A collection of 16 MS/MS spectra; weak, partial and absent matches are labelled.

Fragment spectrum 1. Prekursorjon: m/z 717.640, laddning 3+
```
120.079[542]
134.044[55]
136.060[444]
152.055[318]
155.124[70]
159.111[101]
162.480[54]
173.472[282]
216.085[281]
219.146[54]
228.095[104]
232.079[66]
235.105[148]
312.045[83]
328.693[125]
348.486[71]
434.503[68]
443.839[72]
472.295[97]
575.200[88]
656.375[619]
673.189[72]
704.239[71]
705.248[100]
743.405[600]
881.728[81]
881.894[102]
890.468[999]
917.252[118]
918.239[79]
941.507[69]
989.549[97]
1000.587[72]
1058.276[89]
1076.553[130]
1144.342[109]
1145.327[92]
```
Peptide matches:
1) FDS[Phospho]NEEDSASVFSPSFGLK[Label:13C(6)15N(2)] [90%]
2) FDSNEEDS[Phospho]ASVFSPSFGLK[Label:13C(6)15N(2)] [10%]
These differ only in where the modification sits.
Explained intensity: 61%
Species: Homo sapiens
Annotated peaks (first sequence):
y1 155.124
y4 472.295
y6 656.375
y6++ 328.693
y7 743.405
y8 890.468
y9 989.549
y10 1076.553
b5 673.189
b7 917.252
b5-H3PO4 575.200
b6-H3PO4 704.239
b9-NH3 1058.276
b10-H2O 1144.342
b10-NH3 1145.327
a2 235.105
imm(F) 120.079

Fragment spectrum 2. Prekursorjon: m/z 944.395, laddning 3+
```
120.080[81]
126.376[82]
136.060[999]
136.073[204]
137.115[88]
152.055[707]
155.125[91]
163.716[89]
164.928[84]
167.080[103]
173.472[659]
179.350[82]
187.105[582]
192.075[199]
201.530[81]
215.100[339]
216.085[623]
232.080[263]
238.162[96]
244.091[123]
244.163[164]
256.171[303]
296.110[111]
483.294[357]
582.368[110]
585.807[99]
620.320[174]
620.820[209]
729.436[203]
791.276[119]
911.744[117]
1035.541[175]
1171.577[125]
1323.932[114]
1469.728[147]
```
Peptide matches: unknown

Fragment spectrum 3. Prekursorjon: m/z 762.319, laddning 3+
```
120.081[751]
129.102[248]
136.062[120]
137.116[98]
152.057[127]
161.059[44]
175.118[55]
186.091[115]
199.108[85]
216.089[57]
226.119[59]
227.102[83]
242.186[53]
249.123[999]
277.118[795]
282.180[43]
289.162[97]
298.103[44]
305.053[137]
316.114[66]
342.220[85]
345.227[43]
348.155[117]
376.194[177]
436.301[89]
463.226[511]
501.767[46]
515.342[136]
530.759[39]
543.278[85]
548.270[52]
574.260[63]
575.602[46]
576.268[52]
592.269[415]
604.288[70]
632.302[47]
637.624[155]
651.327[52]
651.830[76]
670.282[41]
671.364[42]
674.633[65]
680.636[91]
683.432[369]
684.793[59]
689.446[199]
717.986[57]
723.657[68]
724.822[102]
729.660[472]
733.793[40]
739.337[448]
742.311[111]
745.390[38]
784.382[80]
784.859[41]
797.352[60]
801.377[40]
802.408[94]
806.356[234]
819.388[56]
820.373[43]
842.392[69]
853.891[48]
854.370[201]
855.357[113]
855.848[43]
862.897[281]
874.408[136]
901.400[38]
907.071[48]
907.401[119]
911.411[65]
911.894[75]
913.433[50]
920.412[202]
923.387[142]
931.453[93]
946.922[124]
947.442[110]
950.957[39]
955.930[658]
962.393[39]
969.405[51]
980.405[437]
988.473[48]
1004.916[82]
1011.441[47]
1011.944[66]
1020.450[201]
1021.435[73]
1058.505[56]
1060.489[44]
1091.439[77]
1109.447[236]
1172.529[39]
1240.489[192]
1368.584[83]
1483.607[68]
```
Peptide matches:
1) FEADLKDKMEGS[Phospho]DFESSGGR [99%]
Explained intensity: 63%
Species: Homo sapiens
Annotated peaks:
y1 175.118
y3 289.162
y4 376.194
y5 463.226
y6 592.269
y7 739.337
y8 854.370
y13++ 733.793
y15++ 855.357
y17++ 969.405
y18++ 1004.916
y18+++ 670.282
b2 277.118
b3 348.155
b5 576.268
b7 819.388
b10++ 604.288
y6-H2O 574.260
y9-H3PO4 923.387
y10-H3PO4 980.405
y11-H3PO4 1109.447
y12-H3PO4 1240.489
y13-H3PO4 1368.584
y13-H3PO4++ 684.793
y14-H3PO4 1483.607
y14-H3PO4++ 742.311
y15-H3PO4++ 806.356
y17-H3PO4++ 920.412
y18-H3PO4++ 955.930
y19-H3PO4++ 1020.450
b7-H2O 801.377
b9-H2O++ 530.759
b13-H3PO4++ 724.822
a2 249.123
a5 548.270
precursor-H3PO4+++ 729.660
int LK 242.186
int EAD-H2O 298.103
int EAD 316.114
imm(F) 120.081
y15++ 13C 855.848

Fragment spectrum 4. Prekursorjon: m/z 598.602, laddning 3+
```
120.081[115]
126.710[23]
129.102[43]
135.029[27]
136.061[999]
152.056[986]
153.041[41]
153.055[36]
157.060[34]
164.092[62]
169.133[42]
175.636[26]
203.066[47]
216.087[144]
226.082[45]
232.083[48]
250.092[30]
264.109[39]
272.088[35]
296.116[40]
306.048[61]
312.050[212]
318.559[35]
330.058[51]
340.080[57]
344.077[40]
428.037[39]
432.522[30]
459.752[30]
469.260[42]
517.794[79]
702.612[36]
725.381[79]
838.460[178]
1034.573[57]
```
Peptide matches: none found

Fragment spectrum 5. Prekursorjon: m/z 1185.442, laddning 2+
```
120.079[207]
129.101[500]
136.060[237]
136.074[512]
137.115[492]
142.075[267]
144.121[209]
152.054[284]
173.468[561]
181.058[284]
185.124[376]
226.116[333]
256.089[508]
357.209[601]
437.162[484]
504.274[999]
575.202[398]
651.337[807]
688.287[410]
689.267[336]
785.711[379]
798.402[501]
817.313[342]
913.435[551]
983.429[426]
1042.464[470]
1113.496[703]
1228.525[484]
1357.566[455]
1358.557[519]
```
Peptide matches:
1) [Acetyl]-SSGYS[Phospho]S[Phospho]LEEDAEDFFFTAR[Label:13C(6)15N(4)] [90%]
Explained intensity: 60%
Species: Homo sapiens
Annotated peaks:
y1 185.124
y3 357.209
y4 504.274
y5 651.337
y6 798.402
y7 913.435
y8 1042.464
y9 1113.496
y10 1228.525
y11 1357.566
b4 437.162
b3-H2O 256.089
imm(F) 120.079
imm(Y) 136.074
y11 13C 1358.557

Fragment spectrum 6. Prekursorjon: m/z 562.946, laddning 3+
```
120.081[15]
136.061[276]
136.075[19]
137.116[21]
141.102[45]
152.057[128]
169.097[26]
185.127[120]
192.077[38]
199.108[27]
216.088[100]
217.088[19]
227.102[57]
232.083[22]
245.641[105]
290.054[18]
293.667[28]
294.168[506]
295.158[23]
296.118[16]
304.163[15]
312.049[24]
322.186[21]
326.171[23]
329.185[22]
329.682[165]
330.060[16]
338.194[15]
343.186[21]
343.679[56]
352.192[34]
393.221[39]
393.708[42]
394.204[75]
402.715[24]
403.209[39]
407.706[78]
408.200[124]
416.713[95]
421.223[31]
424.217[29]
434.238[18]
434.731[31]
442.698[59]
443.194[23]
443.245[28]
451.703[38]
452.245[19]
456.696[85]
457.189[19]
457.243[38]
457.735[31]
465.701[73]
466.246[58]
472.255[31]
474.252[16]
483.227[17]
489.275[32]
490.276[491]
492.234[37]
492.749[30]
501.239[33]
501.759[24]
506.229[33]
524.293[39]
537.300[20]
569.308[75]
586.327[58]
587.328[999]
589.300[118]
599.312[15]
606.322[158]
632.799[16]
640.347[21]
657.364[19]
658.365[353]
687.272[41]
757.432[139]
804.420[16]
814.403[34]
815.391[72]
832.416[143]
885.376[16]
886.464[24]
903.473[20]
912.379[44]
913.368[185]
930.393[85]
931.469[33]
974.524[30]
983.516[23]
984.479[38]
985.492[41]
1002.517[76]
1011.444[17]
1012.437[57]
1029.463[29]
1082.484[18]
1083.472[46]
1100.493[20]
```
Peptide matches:
1) QER[Label:13C(6)15N(4)]LS[Phospho]PEVAPPAHR[Label:13C(6)15N(4)] [99%]
Explained intensity: 65%
Species: Homo sapiens
Annotated peaks:
y1 185.127
y2 322.186
y3 393.221
y4 490.276
y4++ 245.641
y5 587.328
y5++ 294.168
y6 658.365
y6++ 329.682
y7 757.432
b3 424.217
b4 537.300
b7 930.393
b7++ 465.701
b8 1029.463
b9 1100.493
y8-H2O++ 434.731
b5-H3PO4 606.322
b5-NH3 687.272
b6-H3PO4++ 352.192
b7-H3PO4 832.416
b7-H2O 912.379
b7-NH3 913.368
b7-H3PO4++ 416.713
b7-H2O++ 456.696
b7-NH3++ 457.189
b8-H2O 1011.444
b8-NH3 1012.437
b8-H3PO4++ 466.246
b8-H2O++ 506.229
b9-H3PO4 1002.517
b9-H2O 1082.484
b9-NH3 1083.472
int AP-CO 141.102
int AP 169.097
int PE-CO 199.108
int PE 227.102
int PEV 326.171
int PPAH 403.209

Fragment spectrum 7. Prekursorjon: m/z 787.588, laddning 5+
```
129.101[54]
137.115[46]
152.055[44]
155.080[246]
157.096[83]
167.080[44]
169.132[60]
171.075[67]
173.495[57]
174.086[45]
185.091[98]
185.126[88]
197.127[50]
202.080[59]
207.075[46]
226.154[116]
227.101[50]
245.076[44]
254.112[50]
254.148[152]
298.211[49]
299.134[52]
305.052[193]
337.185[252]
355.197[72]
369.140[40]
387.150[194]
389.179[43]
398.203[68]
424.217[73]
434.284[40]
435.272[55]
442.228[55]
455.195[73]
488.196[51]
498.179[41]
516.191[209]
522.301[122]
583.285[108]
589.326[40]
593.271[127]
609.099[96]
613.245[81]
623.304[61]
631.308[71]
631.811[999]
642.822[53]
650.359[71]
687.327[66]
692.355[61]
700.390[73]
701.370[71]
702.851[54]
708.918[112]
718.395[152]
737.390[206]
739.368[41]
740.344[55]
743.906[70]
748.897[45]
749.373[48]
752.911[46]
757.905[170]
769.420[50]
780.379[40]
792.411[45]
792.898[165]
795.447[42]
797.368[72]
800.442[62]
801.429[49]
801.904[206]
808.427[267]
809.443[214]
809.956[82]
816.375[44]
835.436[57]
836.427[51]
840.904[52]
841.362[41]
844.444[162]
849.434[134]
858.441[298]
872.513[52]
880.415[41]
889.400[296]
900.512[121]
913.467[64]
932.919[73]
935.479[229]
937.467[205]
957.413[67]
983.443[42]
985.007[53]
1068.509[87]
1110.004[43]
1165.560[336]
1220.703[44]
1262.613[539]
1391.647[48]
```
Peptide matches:
1) NSPVTK[Label:13C(6)15N(2)]T[Phospho]PPR[Label:13C(6)15N(4)]DLPTIPGVTSPSSDEPPMEASQSHLR[Label:13C(6)15N(4)] [60%]
2) NSPVT[Phospho]K[Label:13C(6)15N(2)]TPPR[Label:13C(6)15N(4)]DLPTIPGVTSPSSDEPPMEASQSHLR[Label:13C(6)15N(4)] [25%]
3) NS[Phospho]PVTK[Label:13C(6)15N(2)]TPPR[Label:13C(6)15N(4)]DLPTIPGVTSPSSDEPPMEASQSHLR[Label:13C(6)15N(4)] [10%]
These differ only in where the modification sits.
Species: Homo sapiens
Annotated peaks (first sequence):
y1 185.126
y2 298.211
y3 435.272
y4 522.301
y5 650.359
y6 737.390
y7 808.427
y8 937.467
y9 1068.509
y10 1165.560
y10++ 583.285
y11 1262.613
y11++ 631.811
y12 1391.647
y14++ 797.368
y16++ 889.400
y16+++ 593.271
y17++ 932.919
y18++ 983.443
y21++ 1110.004
y21+++ 740.344
b2 202.080
b3 299.134
b4 398.203
b7 816.375
b12++ 702.851
b14++ 801.904
b15++ 858.441
b17++ 935.479
b18++ 985.007
y11-NH3++ 623.304
y12-H2O++ 687.327
b7-H3PO4 718.395
b14-H3PO4++ 752.911
b14-H2O++ 792.898
b15-H2O++ 849.434
a2 174.086
int GV-CO 129.101
int PG 155.080
int GV 157.096
int SP-H2O 167.080
int PV-CO 169.132
int SP 185.091
int PV 197.127
int EP 227.101
int DE 245.076
int PGV 254.148
int PGVT 355.197
int PSSD 387.150
int PVTK[Label:13C(6)15N(2)] 434.284
int PGVTS 442.228
int EPPM 455.195
int PSSDE 516.191
int PPR[Label:13C(6)15N(4)]DL 589.326
int PSSDEP 613.245
y7 13C 809.443

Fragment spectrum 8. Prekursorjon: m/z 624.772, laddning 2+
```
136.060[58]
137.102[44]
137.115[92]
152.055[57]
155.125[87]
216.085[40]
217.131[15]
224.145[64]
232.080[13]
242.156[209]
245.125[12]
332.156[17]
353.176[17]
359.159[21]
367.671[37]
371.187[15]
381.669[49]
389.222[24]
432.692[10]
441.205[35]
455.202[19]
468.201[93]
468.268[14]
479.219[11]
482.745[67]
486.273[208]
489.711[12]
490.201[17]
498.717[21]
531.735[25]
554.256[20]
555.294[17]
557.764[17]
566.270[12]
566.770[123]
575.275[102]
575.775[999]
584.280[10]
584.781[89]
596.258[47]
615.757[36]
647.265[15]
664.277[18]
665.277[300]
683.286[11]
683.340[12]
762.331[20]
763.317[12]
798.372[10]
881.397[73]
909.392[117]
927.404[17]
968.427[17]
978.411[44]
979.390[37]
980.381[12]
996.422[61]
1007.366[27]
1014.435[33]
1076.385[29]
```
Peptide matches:
1) ADR[Label:13C(6)15N(4)]DQS[Phospho]PFSK[Label:13C(6)15N(2)] [99%]
Explained intensity: 74%
Species: Homo sapiens
Annotated peaks:
y1 155.125
y2 242.156
y3 389.222
y4 486.273
y8++ 531.735
b3 353.176
b4 468.201
b5 596.258
b8 1007.366
y1-H2O 137.115
y2-H2O 224.145
y4-H2O 468.268
y5-H3PO4 555.294
y6-H2O 763.317
y7-H3PO4 798.372
y8-H3PO4++ 482.745
b6-H3PO4 665.277
b7-H3PO4 762.331
b7-H3PO4++ 381.669
b8-H3PO4 909.392
b8-H3PO4++ 455.202
b9-H3PO4 996.422
b9-H2O 1076.385
b9-H3PO4++ 498.717
a8 979.390
precursor-H3PO4++ 575.775
precursor-H2O++ 615.757
int PF-CO 217.131
int PF 245.125
int PFS 332.156
a8 13C 980.381

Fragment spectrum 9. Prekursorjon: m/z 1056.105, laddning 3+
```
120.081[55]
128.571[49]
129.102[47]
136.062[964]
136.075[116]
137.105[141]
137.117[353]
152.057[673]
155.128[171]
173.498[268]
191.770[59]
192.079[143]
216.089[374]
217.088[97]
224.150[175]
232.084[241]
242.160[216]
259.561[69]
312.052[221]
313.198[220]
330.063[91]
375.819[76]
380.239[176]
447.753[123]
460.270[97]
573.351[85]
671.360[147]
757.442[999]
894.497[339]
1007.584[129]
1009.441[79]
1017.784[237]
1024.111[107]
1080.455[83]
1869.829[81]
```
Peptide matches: unassigned

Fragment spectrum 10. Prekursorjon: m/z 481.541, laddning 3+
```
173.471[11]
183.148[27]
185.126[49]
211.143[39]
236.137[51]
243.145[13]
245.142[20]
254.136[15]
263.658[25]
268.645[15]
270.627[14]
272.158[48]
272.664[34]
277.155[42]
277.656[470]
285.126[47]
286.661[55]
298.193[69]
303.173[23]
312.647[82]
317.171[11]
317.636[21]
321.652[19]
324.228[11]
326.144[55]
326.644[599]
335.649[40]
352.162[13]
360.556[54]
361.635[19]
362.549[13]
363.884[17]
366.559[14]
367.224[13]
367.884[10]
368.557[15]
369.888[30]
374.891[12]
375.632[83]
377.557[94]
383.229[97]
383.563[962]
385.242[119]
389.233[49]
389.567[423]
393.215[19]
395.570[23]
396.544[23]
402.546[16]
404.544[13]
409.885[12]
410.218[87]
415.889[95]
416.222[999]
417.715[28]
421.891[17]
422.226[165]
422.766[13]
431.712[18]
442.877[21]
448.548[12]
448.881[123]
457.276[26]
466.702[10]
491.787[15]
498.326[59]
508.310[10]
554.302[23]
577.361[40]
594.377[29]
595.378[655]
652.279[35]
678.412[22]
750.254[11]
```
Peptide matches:
1) S[Phospho]R[Label:13C(6)15N(4)]S[Phospho]R[Label:13C(6)15N(4)]T[Phospho]PLISR[Label:13C(6)15N(4)] [99%]
Explained intensity: 21%
Species: Homo sapiens
Annotated peaks:
y1 185.126
y2 272.158
y3 385.242
y4 498.326
y5 595.378
y5++ 298.193
y6-H3PO4 678.412
y7-H3PO4++ 422.766
b2-H3PO4 236.137
b4-H3PO4++ 285.126
b5-H3PO4 750.254
b5-H3PO4++ 375.632
precursor-H3PO4+++ 448.881
int PLI 324.228

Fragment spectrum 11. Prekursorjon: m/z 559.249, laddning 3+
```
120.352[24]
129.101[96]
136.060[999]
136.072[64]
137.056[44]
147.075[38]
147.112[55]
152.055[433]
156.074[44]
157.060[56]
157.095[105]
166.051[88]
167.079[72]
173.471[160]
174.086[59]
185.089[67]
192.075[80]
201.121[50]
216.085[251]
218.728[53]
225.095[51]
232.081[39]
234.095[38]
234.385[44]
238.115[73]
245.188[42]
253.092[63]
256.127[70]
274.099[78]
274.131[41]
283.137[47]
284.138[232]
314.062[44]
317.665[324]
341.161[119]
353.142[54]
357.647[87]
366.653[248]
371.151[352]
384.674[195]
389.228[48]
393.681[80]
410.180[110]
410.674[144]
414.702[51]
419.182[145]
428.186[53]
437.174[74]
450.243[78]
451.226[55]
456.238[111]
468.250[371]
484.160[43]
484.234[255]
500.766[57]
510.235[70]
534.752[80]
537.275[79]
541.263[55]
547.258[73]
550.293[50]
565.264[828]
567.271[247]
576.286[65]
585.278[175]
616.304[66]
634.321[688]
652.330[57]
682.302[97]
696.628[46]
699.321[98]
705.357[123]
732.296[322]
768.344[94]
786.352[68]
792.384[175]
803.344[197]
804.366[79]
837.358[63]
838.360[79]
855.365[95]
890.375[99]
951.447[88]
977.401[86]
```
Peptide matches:
1) PSADLTNSSAPS[Phospho]PSHK [98%]
Explained intensity: 49%
Species: Homo sapiens
Annotated peaks:
y1 147.112
y4 468.250
y6 732.296
y6++ 366.653
y7 803.344
y8 890.375
y9 977.401
b2 185.089
b3 256.127
b4 371.151
b5 484.234
b6 585.278
b7 699.321
b8 786.352
y1-H2O 129.101
y4-H2O 450.243
y4-NH3 451.226
y5-H3PO4 537.275
y6-H3PO4 634.321
y6-H3PO4++ 317.665
y6-H2O++ 357.647
y7-H3PO4 705.357
y8-H3PO4 792.384
y8-NH3++ 437.174
b2-H2O 167.079
b3-H2O 238.115
b4-H2O 353.142
b6-H2O 567.271
b7-NH3 682.302
b8-H2O 768.344
b9-H2O 855.365
a2 157.095
a5 456.238
precursor++ 838.360
int SH 225.095
int SAD 274.099

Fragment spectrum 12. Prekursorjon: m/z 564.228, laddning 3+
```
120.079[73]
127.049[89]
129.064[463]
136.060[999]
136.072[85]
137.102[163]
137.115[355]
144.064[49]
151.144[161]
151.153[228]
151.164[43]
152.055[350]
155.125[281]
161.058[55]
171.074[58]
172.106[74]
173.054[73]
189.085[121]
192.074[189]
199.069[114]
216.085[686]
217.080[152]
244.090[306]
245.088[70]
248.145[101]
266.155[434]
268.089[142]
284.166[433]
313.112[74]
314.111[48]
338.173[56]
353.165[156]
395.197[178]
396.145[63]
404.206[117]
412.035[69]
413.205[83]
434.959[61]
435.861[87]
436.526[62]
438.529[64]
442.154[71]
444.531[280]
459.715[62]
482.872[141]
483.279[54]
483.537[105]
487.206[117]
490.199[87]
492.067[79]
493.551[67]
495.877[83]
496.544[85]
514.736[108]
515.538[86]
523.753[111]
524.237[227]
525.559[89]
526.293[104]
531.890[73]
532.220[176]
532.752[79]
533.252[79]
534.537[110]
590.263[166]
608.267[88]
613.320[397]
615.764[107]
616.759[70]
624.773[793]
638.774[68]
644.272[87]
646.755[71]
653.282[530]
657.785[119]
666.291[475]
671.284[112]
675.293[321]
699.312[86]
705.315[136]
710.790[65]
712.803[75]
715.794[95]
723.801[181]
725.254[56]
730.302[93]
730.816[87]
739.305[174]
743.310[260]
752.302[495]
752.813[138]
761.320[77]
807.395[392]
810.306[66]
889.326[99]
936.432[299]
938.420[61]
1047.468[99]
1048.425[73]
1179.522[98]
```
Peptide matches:
1) AGDTS[Phospho]DQEGHSLEEK[Label:13C(6)15N(2)] [95%]
2) AGDT[Phospho]SDQEGHSLEEK[Label:13C(6)15N(2)] [5%]
These differ only in where the modification sits.
Explained intensity: 36%
Species: Homo sapiens
Annotated peaks (first sequence):
y1 155.125
y2 284.166
y3 413.205
y4 526.293
y5 613.320
y7 807.395
y7++ 404.206
y8 936.432
y9++ 532.752
y10 1179.522
y10++ 590.263
y14++ 810.306
b2 129.064
b3 244.090
y1-H2O 137.115
y2-H2O 266.155
y3-H2O 395.197
y8-H2O++ 459.715
y9-NH3 1047.468
y9-NH3++ 524.237
y11-H3PO4++ 624.773
y12-H3PO4++ 675.293
y14-H3PO4++ 761.320
int HSL 338.173
b3 13C 245.088
y9++ 13C 533.252

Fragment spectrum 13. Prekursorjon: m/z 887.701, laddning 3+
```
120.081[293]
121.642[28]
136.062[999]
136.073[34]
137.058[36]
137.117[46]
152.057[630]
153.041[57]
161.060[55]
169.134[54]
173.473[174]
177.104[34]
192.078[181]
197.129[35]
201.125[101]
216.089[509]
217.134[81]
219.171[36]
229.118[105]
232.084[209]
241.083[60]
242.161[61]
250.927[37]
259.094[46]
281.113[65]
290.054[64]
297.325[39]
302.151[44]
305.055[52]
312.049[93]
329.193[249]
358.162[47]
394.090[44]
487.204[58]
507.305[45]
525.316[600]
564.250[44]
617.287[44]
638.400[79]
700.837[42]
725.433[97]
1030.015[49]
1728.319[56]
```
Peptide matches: unidentified

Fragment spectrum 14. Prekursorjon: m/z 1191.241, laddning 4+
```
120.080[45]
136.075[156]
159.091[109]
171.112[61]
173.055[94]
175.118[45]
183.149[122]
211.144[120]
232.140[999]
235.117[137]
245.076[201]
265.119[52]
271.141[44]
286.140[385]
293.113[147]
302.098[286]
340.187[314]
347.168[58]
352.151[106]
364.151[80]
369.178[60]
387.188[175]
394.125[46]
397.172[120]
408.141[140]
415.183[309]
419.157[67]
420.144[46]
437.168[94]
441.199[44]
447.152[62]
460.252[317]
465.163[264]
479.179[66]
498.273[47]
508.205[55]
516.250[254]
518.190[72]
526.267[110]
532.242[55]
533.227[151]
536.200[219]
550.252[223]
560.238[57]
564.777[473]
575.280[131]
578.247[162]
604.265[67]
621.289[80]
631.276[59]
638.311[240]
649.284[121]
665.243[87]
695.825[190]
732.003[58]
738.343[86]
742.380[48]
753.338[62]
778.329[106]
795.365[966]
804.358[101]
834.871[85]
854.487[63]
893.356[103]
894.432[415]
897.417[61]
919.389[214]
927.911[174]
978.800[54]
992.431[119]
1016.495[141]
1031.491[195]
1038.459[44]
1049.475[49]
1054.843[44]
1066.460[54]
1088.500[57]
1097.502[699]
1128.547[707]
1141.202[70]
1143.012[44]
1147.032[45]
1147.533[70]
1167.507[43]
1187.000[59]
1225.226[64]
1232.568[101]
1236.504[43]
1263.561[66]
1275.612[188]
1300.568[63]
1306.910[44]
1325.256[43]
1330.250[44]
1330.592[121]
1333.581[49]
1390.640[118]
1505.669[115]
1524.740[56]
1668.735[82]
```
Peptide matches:
1) IGDEYAEDS[Phospho]S[Phospho]DEEDIRNTVGNVPLEWYDDFPHVGYDLDGR [55%]
2) IGDEYAEDSS[Phospho]DEEDIRNT[Phospho]VGNVPLEWYDDFPHVGYDLDGR [20%]
3) IGDEYAEDS[Phospho]SDEEDIRNT[Phospho]VGNVPLEWYDDFPHVGYDLDGR [20%]
These differ only in where the modification sits.
Species: Homo sapiens
Annotated peaks (first sequence):
y1 175.118
y2 232.140
y3 347.168
y4 460.252
y5 575.280
y6 738.343
y7 795.365
y8 894.432
y9 1031.491
y9++ 516.250
y10 1128.547
y10++ 564.777
y11 1275.612
y11++ 638.311
y12 1390.640
y12++ 695.825
y13 1505.669
y13++ 753.338
y14 1668.735
y14++ 834.871
y15++ 927.911
y16++ 992.431
y18++ 1097.502
y18+++ 732.003
y19++ 1147.032
y21++ 1232.568
y25+++ 978.800
y26+++ 1016.495
y27+++ 1054.843
b2 171.112
b3 286.140
b4 415.183
b5 578.247
b6 649.284
b7 778.329
b8 893.356
y15-NH3++ 919.389
y18-H2O++ 1088.500
b4-H2O 397.172
b5-H2O 560.238
b6-H2O 631.276
a4 387.188
a5 550.252
a6 621.289
int GD 173.055
int PL-CO 183.149
int PL 211.144
int PH 235.117
int DE 245.076
int EY-CO 265.119
int VGN 271.141
int EY 293.113
int GDE 302.098
int PLE 340.187
int EYA 364.151
int YDD 394.125
int DEY 408.141
int GDEY 465.163
int DEYA 479.179
int PLEW 526.267
int PLEWYD 804.358
imm(F) 120.080
imm(Y) 136.075
imm(W) 159.091
y19++ 13C 1147.533

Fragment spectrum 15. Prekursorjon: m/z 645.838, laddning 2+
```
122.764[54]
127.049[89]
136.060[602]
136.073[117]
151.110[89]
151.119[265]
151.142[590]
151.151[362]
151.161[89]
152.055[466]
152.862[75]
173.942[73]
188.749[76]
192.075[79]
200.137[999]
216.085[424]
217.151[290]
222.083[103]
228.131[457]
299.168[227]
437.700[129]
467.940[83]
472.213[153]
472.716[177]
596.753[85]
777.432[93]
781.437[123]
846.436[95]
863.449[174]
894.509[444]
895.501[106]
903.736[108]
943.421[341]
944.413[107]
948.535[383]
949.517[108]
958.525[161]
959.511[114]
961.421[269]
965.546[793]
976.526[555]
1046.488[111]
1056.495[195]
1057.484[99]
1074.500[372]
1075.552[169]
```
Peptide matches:
1) NLALS[Phospho]R[Label:13C(6)15N(4)]ESLVV [98%]
Explained intensity: 55%
Species: Homo sapiens
Annotated peaks:
y2 217.151
b2 228.131
b3 299.168
b7++ 437.700
b8 961.421
b9 1074.500
y7-H3PO4 781.437
y8-H3PO4 894.509
y9-H3PO4 965.546
y9-NH3 1046.488
b8-H3PO4 863.449
b8-H2O 943.421
b8-H2O++ 472.213
b9-H3PO4 976.526
b9-H2O 1056.495
b9-NH3 1057.484
a2 200.137
b8-H2O++ 13C 472.716
y8-H3PO4 13C 895.501
b8-H2O 13C 944.413

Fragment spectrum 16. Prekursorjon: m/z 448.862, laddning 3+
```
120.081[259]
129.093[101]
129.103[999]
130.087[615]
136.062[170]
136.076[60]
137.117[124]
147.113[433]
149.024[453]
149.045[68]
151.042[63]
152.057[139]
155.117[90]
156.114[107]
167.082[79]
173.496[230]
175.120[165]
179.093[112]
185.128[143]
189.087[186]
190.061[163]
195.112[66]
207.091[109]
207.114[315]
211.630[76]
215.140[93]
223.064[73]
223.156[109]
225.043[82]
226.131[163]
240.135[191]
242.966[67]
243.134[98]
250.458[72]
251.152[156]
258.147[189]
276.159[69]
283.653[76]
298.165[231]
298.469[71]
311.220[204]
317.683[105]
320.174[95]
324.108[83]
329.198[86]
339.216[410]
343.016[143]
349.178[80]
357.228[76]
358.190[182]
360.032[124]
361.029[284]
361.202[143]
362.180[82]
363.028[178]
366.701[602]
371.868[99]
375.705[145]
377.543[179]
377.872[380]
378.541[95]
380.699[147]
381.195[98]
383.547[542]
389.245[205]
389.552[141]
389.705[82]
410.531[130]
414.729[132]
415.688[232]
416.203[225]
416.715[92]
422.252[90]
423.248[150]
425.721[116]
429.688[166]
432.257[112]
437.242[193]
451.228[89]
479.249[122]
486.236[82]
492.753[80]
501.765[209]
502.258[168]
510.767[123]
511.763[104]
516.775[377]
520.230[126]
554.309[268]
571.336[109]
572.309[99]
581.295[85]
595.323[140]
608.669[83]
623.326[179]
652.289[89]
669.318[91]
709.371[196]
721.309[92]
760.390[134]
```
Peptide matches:
1) RS[Phospho]LTNS[Phospho]HLEK [98%]
Explained intensity: 29%
Species: Homo sapiens
Annotated peaks:
y1 147.113
y2 276.159
y3 389.245
b2 324.108
b5 652.289
y1-H2O 129.103
y1-NH3 130.087
y2-H2O 258.147
y5-H3PO4 595.323
y5-H3PO4++ 298.165
y6-H3PO4 709.371
b2-H3PO4 226.131
b3-H3PO4 339.216
b4-H2O 520.230
b5-H3PO4 554.309
b6-H3PO4 721.309
b7-H3PO4++ 429.688
b8-H3PO4++ 486.236
precursor-H3PO4+++ 416.203

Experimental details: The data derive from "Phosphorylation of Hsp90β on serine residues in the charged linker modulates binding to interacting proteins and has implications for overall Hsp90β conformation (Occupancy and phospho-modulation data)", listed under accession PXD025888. The sample was obtained from Homo sapiens. Acquisition instrument: Orbitrap Fusion.